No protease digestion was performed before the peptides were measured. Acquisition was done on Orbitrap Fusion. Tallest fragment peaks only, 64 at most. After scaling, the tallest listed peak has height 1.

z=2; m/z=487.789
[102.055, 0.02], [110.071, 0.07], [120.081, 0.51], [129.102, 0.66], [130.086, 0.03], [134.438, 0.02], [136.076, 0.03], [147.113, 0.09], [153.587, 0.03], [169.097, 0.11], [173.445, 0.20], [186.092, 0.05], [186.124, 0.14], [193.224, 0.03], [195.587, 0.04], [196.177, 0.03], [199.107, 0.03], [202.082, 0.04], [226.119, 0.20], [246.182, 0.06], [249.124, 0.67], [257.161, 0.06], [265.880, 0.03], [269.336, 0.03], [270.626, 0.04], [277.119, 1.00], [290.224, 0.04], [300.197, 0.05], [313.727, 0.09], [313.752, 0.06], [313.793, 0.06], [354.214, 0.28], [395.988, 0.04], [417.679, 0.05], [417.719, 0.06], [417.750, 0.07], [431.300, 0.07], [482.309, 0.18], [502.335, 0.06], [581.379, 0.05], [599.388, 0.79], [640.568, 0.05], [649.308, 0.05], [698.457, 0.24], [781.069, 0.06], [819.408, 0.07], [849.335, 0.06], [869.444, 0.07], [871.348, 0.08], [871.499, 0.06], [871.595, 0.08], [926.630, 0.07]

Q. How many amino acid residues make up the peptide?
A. It contains 9 residues.

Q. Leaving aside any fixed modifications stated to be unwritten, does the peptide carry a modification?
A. Negative.

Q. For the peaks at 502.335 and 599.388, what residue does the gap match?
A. They sit 97.053 apart, and that matches proline (P) (residue mass 97.053).

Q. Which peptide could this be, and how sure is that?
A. FEVPAGKKV
Certainty: 0.99

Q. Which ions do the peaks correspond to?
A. {"102.055": "imm E", "120.081": "imm F", "169.097": "int(PA)", "186.124": "int(GK)", "226.119": "int(PAG)", "246.182": "y2", "249.124": "a2", "257.161": "int(AGK)", "277.119": "b2", "300.197": "y6^2", "354.214": "int(PAGK)", "431.300": "y4", "482.309": "int(PAGKK)", "502.335": "y5", "599.388": "y6", "698.457": "y7"}

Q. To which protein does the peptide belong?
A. Iron-sulfur clusters transporter ABCB7, mitochondrial (ABCB7, O75027), residues 493 to 501.

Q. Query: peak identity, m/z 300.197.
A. The signal at m/z 300.197 is annotated y6^2: the last 6 residues (PAGKKV), charge 2+.

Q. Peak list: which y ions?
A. y2, y4, y5, y6 and y7.